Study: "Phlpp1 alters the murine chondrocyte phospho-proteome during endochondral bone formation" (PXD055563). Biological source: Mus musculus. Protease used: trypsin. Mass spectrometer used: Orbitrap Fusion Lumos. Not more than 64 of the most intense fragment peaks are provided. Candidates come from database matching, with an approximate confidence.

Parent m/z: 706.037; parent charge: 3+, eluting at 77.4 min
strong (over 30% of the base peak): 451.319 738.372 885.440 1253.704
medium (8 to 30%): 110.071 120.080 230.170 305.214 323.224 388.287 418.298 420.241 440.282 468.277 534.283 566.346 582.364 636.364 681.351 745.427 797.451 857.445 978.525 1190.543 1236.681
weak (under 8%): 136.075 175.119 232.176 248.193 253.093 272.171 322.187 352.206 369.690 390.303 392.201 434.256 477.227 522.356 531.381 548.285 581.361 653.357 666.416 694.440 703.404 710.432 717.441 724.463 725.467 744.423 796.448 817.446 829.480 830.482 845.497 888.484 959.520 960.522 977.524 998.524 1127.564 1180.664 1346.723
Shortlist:
  (+304.21)-DNFGFIETANHDK(+304.21) (confident, 99%)
Modified residues: a TMTpro tag on the N-terminus and a TMTpro tag on K13 | Molecular formula: C82[13C]14H144N20[15N]4O29 | Explained intensity: 43% | Bonds covered: 12 of 12 | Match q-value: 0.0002
Explained peaks:
ion	m/z
y1	451.319
y2	566.346
y3	703.404
y3++	352.206
y4	817.446
y5	888.484
b1	420.241
b2	534.283
b3	681.351
b4	738.372
b5	885.440
b6	998.524
b7	1127.564
a3	653.357
a5	857.445
imm(H)	110.071
imm(F)	120.080
whole tag	305.214